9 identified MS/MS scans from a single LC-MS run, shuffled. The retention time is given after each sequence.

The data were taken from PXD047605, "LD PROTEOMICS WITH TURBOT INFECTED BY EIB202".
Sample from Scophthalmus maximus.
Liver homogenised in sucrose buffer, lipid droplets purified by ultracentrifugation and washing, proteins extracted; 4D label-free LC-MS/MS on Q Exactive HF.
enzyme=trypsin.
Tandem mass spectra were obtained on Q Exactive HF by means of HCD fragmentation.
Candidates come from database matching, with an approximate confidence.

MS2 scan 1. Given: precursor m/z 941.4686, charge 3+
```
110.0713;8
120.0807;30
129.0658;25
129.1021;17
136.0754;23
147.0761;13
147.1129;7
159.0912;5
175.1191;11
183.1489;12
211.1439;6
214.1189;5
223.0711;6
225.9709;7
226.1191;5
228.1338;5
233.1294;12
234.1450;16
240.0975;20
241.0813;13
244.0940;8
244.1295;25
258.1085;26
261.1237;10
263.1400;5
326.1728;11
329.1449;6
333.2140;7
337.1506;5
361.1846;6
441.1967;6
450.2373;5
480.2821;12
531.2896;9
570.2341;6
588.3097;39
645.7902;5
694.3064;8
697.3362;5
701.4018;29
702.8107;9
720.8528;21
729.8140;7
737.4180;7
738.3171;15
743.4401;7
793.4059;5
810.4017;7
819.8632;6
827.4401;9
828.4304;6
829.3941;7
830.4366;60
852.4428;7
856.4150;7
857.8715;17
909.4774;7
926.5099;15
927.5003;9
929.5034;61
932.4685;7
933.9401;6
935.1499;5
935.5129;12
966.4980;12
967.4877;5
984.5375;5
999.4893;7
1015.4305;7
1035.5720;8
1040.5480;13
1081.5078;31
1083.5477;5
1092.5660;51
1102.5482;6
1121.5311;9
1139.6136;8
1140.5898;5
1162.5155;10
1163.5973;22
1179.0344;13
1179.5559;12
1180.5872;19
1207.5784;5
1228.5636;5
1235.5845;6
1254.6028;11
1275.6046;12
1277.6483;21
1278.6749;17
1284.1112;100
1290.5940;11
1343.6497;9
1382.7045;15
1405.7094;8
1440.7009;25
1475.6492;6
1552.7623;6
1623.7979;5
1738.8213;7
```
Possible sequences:
  GPAGLGFNIVGGVDQPYVDNDSGIFVSK (prob. 99%)
Assigned peaks: {"y(10)": 1081.5078, "Imm-F": 120.0807, "y(13)": 1440.7009, "Imm-Y": 136.0754, "y(13)^2": 720.8528, "y(11)": 1180.5872, "y(1)-H2O": 129.1021, "y(2)": 234.1450, "b(15)": 1382.7045, "b(10)": 926.5099, "b(12)": 1040.5480, "y(9)": 966.4980, "y(4)": 480.2821, "y(12)": 1343.6497, "b(9)": 827.4401, "b(13)": 1139.6136, "y(3)": 333.2140, "y(8)": 852.4428, "b(10)-NH3": 909.4774, "y(1)": 147.1129, "y(7)": 737.4180, "internal VDN": 329.1449, "internal GLG": 228.1338, "b(8)-NH3": 697.3362, "internal VGG": 214.1189, "b(3)": 226.1191}
Recorded at 74.8 min

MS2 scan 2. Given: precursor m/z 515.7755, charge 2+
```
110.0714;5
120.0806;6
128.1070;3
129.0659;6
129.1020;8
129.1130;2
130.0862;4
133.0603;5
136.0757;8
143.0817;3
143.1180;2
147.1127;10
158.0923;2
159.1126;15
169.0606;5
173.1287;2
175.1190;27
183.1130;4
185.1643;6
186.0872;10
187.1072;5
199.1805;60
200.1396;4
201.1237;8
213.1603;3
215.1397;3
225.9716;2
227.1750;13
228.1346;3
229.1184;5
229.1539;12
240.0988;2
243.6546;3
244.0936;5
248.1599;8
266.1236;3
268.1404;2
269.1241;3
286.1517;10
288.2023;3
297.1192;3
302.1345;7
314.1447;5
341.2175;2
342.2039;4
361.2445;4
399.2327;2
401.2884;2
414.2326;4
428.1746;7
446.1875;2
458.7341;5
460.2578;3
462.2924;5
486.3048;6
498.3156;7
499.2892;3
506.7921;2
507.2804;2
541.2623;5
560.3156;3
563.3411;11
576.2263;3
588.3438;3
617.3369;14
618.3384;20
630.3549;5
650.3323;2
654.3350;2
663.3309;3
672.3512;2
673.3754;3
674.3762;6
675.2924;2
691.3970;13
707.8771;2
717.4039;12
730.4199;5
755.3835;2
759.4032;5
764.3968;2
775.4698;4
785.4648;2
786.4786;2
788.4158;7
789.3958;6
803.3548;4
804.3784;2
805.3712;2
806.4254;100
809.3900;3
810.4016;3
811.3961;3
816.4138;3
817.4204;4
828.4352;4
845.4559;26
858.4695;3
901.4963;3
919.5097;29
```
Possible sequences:
  GQQVGC(+57.02)LLR (prob. 99%)
Assigned peaks: {"y(1)": 175.1190, "y(7)": 845.4559, "y(5)": 618.3384, "y(6)": 717.4039, "a(3)": 286.1517, "b(2)": 186.0872, "b(2)-NH3": 169.0606, "b(3)": 314.1447, "y(7)-NH3": 828.4352, "b(3)-NH3": 297.1192, "y(2)": 288.2023, "a(2)": 158.0923, "y(3)": 401.2884, "Imm-R": 129.1130}
Recorded at 19.7 min

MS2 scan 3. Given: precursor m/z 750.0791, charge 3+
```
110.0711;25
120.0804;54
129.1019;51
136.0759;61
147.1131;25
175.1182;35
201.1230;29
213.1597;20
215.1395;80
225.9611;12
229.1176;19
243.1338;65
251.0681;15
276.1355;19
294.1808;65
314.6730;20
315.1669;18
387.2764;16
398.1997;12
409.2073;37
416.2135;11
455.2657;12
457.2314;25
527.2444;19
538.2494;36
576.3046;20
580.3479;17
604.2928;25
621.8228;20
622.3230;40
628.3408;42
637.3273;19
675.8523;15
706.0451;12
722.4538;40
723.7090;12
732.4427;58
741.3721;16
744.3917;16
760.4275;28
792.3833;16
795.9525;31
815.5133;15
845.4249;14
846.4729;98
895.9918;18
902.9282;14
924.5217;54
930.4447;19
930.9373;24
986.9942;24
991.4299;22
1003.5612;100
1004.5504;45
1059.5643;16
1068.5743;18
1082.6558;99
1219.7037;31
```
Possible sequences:
  LEGTGVTANSVHPGIVLTDVIR (prob. 99%)
Assigned peaks: {"y(20)^2": 1003.5612, "y(10)": 1082.6558, "y(16)^2": 846.4729, "a(2)": 215.1395, "b(2)": 243.1338, "y(18)^2": 924.5217, "y(1)": 175.1182, "y(15)^2": 795.9525, "y(11)": 1219.7037, "internal VT": 201.1230, "y(14)^2": 760.4275, "Imm-H": 110.0711, "internal IV": 213.1597, "b(10)": 930.4447, "internal GTGV": 315.1669, "y(21)-NH3^2": 1059.5643, "y(3)": 387.2764, "precursor-NH3^3": 744.3917, "y(7)": 815.5133}
Recorded at 54.9 min

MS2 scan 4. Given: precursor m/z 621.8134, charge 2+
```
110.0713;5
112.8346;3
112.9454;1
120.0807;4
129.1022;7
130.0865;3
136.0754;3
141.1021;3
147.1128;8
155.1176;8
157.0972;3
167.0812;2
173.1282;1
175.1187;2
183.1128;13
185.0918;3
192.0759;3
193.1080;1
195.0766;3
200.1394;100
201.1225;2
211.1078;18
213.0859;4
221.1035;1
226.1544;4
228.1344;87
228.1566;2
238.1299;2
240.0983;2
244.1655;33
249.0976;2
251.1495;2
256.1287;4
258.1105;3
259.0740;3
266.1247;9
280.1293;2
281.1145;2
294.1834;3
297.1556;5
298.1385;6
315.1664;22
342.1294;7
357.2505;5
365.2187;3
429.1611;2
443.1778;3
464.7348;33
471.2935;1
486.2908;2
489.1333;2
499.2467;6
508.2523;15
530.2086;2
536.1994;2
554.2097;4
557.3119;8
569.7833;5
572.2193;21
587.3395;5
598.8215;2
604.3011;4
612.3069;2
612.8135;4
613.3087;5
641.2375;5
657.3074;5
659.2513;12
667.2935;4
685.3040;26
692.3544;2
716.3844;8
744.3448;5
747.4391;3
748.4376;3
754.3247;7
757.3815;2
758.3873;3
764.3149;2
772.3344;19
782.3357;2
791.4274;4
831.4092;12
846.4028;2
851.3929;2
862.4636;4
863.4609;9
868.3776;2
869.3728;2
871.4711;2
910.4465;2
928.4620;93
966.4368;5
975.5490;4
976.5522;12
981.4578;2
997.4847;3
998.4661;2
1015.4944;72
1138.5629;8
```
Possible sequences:
  NLSPDETEIPK (prob. 99%)
Assigned peaks: {"a(2)": 200.1394, "y(8)": 928.4620, "b(2)": 228.1344, "y(9)": 1015.4944, "y(2)": 244.1655, "y(8)^2": 464.7348, "internal PDETEI": 685.3040, "b(3)": 315.1664, "internal PDETE": 572.2193, "b(2)-NH3": 211.1078, "y(9)^2": 508.2523, "internal LS-H2O": 183.1128, "y(7)": 831.4092, "y(6)": 716.3844, "y(1)": 147.1128, "y(1)-H2O": 129.1022, "internal PDE": 342.1294, "b(3)-NH3": 298.1385, "y(9)-H2O^2": 499.2467, "y(3)": 357.2505, "y(5)": 587.3395, "b(3)-H2O": 297.1556, "precursor-H2O^2": 612.8135, "internal PD": 213.0859, "y(2)-H2O": 226.1544, "internal SP": 185.0918, "y(9)-H2O": 997.4847, "internal PDET": 443.1778, "internal SP-CO": 157.0972, "y(1)-NH3": 130.0865, "internal LS": 201.1225, "y(4)": 486.2908, "internal SPDE": 429.1611, "internal SP-H2O": 167.0812, "y(8)-H2O": 910.4465, "y(9)-NH3": 998.4661, "b(9)-H2O": 981.4578, "internal LS-CO": 173.1282}
Recorded at 20.9 min

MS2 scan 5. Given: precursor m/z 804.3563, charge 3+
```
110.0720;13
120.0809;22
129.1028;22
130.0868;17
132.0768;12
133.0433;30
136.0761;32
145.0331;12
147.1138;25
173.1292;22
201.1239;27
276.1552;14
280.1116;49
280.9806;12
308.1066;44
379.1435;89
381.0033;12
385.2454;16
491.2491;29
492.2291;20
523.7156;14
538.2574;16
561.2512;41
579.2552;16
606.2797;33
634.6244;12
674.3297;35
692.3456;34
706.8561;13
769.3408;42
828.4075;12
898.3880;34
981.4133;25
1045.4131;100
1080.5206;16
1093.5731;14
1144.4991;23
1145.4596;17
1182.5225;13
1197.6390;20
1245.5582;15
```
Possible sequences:
  C(+57.02)FALSLISNC(+57.02)TVM(+15.99)EYDSQEK (prob. 99%)
Assigned peaks: {"y(8)": 1045.4131, "b(3)": 379.1435, "a(2)": 280.1116, "b(2)": 308.1066, "y(6)": 769.3408, "b(5)-H2O": 561.2512, "b(6)-H2O": 674.3297, "b(6)": 692.3456, "y(7)": 898.3880, "y(5)": 606.2797, "Imm-Y": 136.0761, "a(1)": 133.0433, "y(4)": 491.2491, "internal LS": 201.1239, "y(1)": 147.1138, "y(8)-CH4SO": 981.4133, "y(9)": 1144.4991, "internal LS-CO": 173.1292, "y(1)-H2O": 129.1028, "Imm-F": 120.0809, "b(4)": 492.2291, "y(1)-NH3": 130.0868, "b(5)": 579.2552, "internal ALSL": 385.2454, "y(2)": 276.1552}
Recorded at 60.9 min

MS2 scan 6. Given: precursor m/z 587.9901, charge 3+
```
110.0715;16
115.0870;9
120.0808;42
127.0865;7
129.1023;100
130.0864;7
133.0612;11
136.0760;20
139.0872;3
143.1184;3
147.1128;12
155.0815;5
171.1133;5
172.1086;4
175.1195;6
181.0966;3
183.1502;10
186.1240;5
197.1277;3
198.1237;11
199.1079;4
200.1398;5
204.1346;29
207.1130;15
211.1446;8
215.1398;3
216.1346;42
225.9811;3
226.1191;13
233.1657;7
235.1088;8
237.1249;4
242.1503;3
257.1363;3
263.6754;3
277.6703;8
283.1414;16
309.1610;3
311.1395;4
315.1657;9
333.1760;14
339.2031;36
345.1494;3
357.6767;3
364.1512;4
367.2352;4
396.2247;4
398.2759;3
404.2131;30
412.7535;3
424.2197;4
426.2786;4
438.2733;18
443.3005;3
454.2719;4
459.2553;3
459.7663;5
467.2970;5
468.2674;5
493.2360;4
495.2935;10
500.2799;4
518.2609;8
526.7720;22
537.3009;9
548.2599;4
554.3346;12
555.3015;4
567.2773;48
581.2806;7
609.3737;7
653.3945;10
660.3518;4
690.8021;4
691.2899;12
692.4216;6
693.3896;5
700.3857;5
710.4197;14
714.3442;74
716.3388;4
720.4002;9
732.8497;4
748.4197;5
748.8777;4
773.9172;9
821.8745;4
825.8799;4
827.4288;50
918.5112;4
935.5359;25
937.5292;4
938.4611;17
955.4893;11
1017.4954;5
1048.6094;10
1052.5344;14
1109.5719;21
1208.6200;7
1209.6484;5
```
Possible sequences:
  SKPLQVGPQLFYAEGK (prob. 99%)
Assigned peaks: {"y(1)-H2O": 129.1023, "y(6)": 714.3442, "y(7)": 827.4288, "y(5)": 567.2773, "Imm-F": 120.0808, "b(2)": 216.1346, "internal PLQ": 339.2031, "y(4)": 404.2131, "y(2)": 204.1346, "b(9)": 935.5359, "y(9)^2": 526.7720, "y(10)": 1109.5719, "Imm-Y": 136.0760, "internal PLQV": 438.2733, "y(8)-NH3": 938.4611, "internal GPQ": 283.1414, "internal YA-CO": 207.1130, "y(9)": 1052.5344, "y(3)": 333.1760, "b(7)": 710.4197, "internal PQ": 226.1191, "y(1)": 147.1128, "b(5)": 554.3346, "y(8)": 955.4893, "b(2)-H2O": 198.1237, "b(6)": 653.3945, "b(10)": 1048.6094, "internal PL-CO": 183.1502, "internal PLQVG": 495.2935, "y(3)-H2O": 315.1657, "y(14)^2": 773.9172, "b(5)-NH3": 537.3009, "y(9)-NH3^2": 518.2609, "internal PL": 211.1446, "b(5)^2": 277.6703, "internal YA": 235.1088, "y(1)-NH3": 130.0864, "internal GP-CO": 127.0865, "y(11)": 1208.6200, "b(7)-H2O": 692.4216, "internal GP": 155.0815, "internal KPLQ": 467.2970, "y(2)-H2O": 186.1240, "b(7)-NH3": 693.3896, "b(9)^2": 468.2674, "internal YAE": 364.1512, "internal FY": 311.1395, "internal LFY": 424.2197, "b(2)-NH3": 199.1079, "internal GPQL": 396.2247, "b(9)-NH3": 918.5112, "b(4)": 426.2786, "y(6)^2": 357.6767, "b(9)-H2O^2": 459.2553, "internal LQ": 242.1503, "a(4)": 398.2759}
Recorded at 42.4 min

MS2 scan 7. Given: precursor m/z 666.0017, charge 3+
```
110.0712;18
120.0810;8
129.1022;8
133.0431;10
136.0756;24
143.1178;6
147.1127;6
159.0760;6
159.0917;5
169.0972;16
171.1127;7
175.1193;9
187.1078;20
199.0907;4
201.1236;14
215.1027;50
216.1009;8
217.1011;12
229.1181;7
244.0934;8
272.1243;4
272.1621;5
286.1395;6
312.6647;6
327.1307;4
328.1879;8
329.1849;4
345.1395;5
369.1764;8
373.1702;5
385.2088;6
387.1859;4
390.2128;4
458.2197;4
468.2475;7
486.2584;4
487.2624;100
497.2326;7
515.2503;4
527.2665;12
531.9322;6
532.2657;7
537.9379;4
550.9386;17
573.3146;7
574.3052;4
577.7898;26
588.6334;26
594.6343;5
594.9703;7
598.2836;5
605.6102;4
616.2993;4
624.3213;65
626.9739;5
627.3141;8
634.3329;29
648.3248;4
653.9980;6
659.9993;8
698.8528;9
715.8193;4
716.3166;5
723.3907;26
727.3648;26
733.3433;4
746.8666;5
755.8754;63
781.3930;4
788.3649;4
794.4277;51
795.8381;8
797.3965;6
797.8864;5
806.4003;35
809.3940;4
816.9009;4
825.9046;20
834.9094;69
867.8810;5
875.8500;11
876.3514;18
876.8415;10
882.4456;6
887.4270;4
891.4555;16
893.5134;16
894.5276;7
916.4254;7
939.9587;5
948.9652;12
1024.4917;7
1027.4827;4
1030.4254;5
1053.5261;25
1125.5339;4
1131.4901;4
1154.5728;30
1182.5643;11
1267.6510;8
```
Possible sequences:
  VDLGTGGELTC(+57.02)VAVHPGGTR (prob. 99%)
Assigned peaks: {"y(5)": 487.2624, "y(17)^2": 834.9094, "y(6)": 624.3213, "y(15)^2": 755.8754, "y(8)": 794.4277, "b(2)": 215.1027, "y(16)^2": 806.4003, "y(11)": 1154.5728, "y(12)^2": 634.3329, "y(11)^2": 577.7898, "y(7)": 723.3907, "y(14)^2": 727.3648, "y(10)": 1053.5261, "a(2)": 187.1078, "y(17)-H2O^2": 825.9046, "Imm-H": 110.0712, "y(18)^2": 891.4555, "internal DL-CO": 201.1236, "y(10)^2": 527.2665, "y(19)^2": 948.9652, "Imm-C(cam)": 133.0431, "y(1)": 175.1193, "y(13)^2": 698.8528, "precursor-H2O^3": 659.9993, "y(12)": 1267.6510, "internal GGE": 244.0934, "b(3)": 328.1879, "b(5)-H2O": 468.2475, "internal LG": 171.1127, "y(18)^3 iso1": 594.9703, "internal DL": 229.1181, "y(16)-H2O^2": 797.3965, "internal GT": 159.0760, "internal DLG": 286.1395, "y(6)^2": 312.6647, "b(4)": 385.2088, "y(18)-H2O^2": 882.4456, "internal LG-CO": 143.1178, "internal LGT": 272.1621, "y(16)-NH3^2": 797.8864, "y(18)^3": 594.6343, "internal TGGE": 345.1395, "y(15)-H2O^2": 746.8666, "y(19)-H2O^2": 939.9587, "internal DLGT": 387.1859, "y(4)": 390.2128, "b(5)": 486.2584, "internal LGTG": 329.1849}
Recorded at 36.0 min

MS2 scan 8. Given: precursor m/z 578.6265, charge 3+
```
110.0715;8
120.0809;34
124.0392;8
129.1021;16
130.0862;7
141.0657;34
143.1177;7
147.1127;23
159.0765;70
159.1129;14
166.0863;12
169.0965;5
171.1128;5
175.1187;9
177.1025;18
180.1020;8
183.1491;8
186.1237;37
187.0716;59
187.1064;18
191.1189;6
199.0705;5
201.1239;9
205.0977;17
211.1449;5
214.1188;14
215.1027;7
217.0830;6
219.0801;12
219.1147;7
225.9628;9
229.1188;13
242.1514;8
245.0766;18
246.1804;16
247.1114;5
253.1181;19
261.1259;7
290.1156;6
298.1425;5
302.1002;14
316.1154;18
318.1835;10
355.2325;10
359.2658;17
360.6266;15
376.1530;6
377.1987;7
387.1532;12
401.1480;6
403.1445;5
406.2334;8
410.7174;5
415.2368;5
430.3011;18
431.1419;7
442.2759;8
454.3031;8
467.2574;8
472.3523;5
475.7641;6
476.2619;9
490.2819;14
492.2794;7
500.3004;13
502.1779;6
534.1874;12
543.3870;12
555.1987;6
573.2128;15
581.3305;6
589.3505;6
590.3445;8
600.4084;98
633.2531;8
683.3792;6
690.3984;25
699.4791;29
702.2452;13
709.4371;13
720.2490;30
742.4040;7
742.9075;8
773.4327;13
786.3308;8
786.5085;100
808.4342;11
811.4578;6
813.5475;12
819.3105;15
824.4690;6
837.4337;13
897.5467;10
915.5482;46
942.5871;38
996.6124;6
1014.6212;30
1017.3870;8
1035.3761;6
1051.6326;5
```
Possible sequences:
  GEDEAAM(+15.99)VESVGLALVK (prob. 99%)
Assigned peaks: {"y(8)": 786.5085, "y(6)": 600.4084, "a(2)": 159.0765, "b(2)": 187.0716, "y(9)": 915.5482, "y(10)": 1014.6212, "b(7)": 720.2490, "y(7)": 699.4791, "y(1)": 147.1127, "internal ED": 245.0766, "internal SV": 187.1064, "y(4)": 430.3011, "internal DEA": 316.1154, "y(3)": 359.2658, "y(2)": 246.1804, "y(1)-H2O": 129.1021, "b(6)": 573.2128, "b(8)": 819.3105, "b(3)": 302.1002, "internal SV-CO": 159.1129, "b(7)-H2O": 702.2452, "internal VE": 229.1188, "y(5)": 543.3870, "internal AM(+15.99)": 219.0801, "internal DEAA": 387.1532, "internal GLAL": 355.2325, "y(9)-H2O": 897.5467, "internal VE-CO": 201.1239, "b(10)-H2O": 1017.3870, "internal GLA": 242.1514, "y(1)-NH3": 130.0862, "b(4)": 431.1419, "internal M(+15.99)V-CO": 219.1147, "internal GL-CO": 143.1177, "y(11)^2": 581.3305, "b(6)-H2O": 555.1987, "internal M(+15.99)VE": 376.1530, "y(10)-H2O": 996.6124, "internal ES": 217.0830, "b(5)": 502.1779, "internal AAM(+15.99)": 290.1156, "a(4)": 403.1445, "internal GL": 171.1128, "internal SV-H2O": 169.0965, "internal M(+15.99)V": 247.1114, "internal ES-H2O": 199.0705}
Probable co-eluting peptide: GFLM(+15.99)TVIAMR, charge 2, m/z 577.81; its peaks: y(1) 175.1187, b(2) 205.0977, b(3) 318.1835, y(3) 377.1987, y(4) 490.2819, y(5) 589.3505, y(6) 690.3984, y(7) 837.4337
Recorded at 58.4 min

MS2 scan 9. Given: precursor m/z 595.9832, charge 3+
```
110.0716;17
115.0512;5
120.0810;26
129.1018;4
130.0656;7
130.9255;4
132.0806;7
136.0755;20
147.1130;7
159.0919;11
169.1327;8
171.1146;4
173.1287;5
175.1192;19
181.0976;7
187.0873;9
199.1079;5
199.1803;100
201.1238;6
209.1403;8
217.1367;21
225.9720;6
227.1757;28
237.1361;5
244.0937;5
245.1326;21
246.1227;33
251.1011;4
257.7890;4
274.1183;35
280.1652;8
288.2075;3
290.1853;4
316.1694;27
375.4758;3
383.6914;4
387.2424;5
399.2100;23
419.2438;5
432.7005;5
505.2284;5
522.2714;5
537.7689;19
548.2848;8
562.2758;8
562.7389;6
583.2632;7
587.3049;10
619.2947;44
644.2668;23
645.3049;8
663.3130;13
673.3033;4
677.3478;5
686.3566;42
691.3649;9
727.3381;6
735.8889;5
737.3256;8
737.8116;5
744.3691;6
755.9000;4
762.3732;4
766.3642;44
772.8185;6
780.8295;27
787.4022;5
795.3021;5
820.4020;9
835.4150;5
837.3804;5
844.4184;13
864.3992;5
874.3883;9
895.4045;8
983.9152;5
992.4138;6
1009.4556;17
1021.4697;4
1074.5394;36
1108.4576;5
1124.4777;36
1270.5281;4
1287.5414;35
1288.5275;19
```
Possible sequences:
  IMAVPTVPLHSSGFSSR (prob. 99%)
Assigned peaks: {"y(13)^2": 686.3566, "y(10)": 1074.5394, "b(3)": 316.1694, "Imm-F": 120.0810, "a(2)": 217.1367, "b(2)": 245.1326, "y(10)^2": 537.7689, "y(1)": 175.1192, "Imm-H": 110.0716, "y(11)^2": 587.3049, "y(7)": 727.3381, "y(13)-H2O^2": 677.3478, "internal PLHSS": 522.2714, "y(8)^2": 432.7005, "y(14)^2": 735.8889, "y(8)": 864.3992}
Probable co-eluting peptide: LISWYDNEFGYSHR, charge 3, m/z 596.28; its peaks: b(2) 227.1757, y(3) 399.2100, y(4) 562.2758, y(5) 619.2947, y(6) 766.3642, y(7) 895.4045, y(8) 1009.4556, b(8) 1021.4697, y(9) 1124.4777, y(10) 1287.5414
Recorded at 44.4 min